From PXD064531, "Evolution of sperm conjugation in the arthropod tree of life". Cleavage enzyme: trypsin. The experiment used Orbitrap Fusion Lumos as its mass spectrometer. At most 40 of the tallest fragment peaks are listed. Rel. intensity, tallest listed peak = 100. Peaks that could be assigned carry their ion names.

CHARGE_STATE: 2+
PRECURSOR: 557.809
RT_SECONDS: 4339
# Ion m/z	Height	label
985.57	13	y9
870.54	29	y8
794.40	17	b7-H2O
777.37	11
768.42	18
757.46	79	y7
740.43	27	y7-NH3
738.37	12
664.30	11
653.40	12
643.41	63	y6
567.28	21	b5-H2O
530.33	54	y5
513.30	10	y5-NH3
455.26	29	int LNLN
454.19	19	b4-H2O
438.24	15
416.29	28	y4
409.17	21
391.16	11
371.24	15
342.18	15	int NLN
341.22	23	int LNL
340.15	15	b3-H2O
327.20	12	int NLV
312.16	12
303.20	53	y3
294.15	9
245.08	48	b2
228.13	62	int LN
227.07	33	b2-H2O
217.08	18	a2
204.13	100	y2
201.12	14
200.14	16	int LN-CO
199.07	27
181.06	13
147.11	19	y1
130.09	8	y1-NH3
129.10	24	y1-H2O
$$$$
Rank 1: EDLNLNLVGK
Est. probability: 99%
Not ruled out: none close
Modified residues: none | Theoretical neutral mass: 1113.6030 Da | Matched intensity: 81% | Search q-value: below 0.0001 | Source protein: Uncharacterized protein (g.11208, A0A1B6FP51) | Location: 59-68 | Observed mass: 1113.603 Da